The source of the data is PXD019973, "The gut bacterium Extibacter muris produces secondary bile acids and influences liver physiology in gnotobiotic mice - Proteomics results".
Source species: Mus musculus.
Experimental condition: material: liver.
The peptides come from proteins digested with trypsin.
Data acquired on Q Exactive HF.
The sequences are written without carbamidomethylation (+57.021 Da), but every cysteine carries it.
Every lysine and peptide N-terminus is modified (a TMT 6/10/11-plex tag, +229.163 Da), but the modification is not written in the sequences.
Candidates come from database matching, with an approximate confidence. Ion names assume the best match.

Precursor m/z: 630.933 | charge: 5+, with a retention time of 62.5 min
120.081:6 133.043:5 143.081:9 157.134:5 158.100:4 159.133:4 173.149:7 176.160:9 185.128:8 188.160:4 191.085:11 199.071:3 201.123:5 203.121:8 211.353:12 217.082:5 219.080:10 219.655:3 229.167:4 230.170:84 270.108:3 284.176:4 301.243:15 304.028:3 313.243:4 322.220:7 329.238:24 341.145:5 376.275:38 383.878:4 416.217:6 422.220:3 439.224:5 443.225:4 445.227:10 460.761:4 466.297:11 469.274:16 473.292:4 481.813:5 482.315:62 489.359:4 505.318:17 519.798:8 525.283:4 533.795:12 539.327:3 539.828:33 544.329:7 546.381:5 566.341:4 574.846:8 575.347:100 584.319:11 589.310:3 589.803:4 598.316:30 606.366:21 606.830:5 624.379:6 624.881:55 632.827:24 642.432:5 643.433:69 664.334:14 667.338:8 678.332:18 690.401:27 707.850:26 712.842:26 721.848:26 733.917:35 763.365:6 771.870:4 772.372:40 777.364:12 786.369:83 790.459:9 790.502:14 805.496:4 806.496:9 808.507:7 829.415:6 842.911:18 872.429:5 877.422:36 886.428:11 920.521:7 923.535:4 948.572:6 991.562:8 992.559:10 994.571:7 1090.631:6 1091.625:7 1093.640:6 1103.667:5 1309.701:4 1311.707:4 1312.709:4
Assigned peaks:
376.275 y1
505.318 y2
606.366 y3
482.315 y4++
539.828 y5++
575.347 y6++
624.881 y7++
690.401 y8++
733.917 y9++
790.459 y10++
329.238 b1
466.297 b2
284.176 b3++
469.274 b6++
533.795 b7++
598.316 b8++
678.332 b9++
721.848 b10++
786.369 b11++
842.911 b12++
886.428 b13++
566.341 y6-H2O++
920.521 b6-NH3
460.761 b6-NH3++
525.283 b7-NH3++
589.310 b8-H2O++
589.803 b8-NH3++
712.842 b10-H2O++
777.364 b11-H2O++
877.422 b13-H2O++
301.243 a1
191.085 SM-CO internal
199.071 SE-H2O internal
201.123 TV internal
217.082 SE internal
219.080 SM internal
473.292 DK internal
544.329 ADK internal
133.043 imm. C(cam)
230.170 tag ion
Plausible peptides: {"VHTVRDEECSELSMVADKTEK": "very strong, 99%"}
PTMs: only the fixed ones
Intensity explained: 64%
Bonds covered: 18 of 20
Measured neutral mass: 3149.629 Da
Order not fixed by the main ion series: V4-D6